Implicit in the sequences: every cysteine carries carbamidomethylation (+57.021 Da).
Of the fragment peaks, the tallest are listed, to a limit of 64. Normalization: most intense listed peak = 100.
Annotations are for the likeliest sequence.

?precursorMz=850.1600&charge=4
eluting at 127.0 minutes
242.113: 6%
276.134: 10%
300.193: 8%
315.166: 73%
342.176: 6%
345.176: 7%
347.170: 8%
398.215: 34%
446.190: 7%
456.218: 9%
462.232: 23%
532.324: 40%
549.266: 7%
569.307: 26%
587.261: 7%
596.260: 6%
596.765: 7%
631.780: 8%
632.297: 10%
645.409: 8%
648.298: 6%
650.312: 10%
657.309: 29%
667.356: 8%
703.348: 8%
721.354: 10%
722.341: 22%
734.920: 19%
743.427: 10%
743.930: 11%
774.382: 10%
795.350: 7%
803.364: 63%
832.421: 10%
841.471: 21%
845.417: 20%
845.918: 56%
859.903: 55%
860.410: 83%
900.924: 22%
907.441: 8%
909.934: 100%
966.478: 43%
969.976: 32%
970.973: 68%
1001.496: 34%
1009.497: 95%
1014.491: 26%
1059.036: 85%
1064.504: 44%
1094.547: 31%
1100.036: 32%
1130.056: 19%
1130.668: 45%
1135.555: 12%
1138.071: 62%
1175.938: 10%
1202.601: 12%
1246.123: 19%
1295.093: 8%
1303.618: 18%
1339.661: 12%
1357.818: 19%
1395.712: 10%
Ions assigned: 398.215: y3 +NHK; 657.309: y11^2; 803.364: y13^2 +YE; 859.903: y14^2 +I; 1009.497: y17^2 +SIV; 1059.036: y18^2 +V; 1094.547: y19^2 +A; 1138.071: y20^2 +S; 1202.601: y21^2 +Q[Deamidated]; 1246.123: y22^2 +S; 1303.618: y23^2 +D; 315.166: b3 +SQV; 462.232: b4 +F; 549.266: b5 +S; 650.312: b6 +T; 721.354: b7 +A; 648.298: y11-H2O^2; 900.924: y15-NH3^2; 1295.093: y23-NH3^2; 632.297: b6-H2O; 703.348: b7-H2O; 774.382: b8-H2O; 300.193: VSI internal; 345.176: SAVS internal; 860.410: y14^2 iso1
Best hit: SQVFSTAADSQ[Deamidated]SAVSIVIYEGERPMVMDNHK
Estimated probability: 50%
Alternative assignments: SQVFSTAADSQSAVSIVIYEGERPMVMDNHK at M+1, probability 45%
Taxon: Caenorhabditis elegans
Neutral mass: 3396.611 Da

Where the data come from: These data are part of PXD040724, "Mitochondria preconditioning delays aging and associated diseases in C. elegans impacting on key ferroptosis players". The sample comes from Caenorhabditis elegans. Experimental condition: material: whole worms; extract: tryptic digest of worm lysate. The protease used was trypsin. Mass spectrometer: Q Exactive.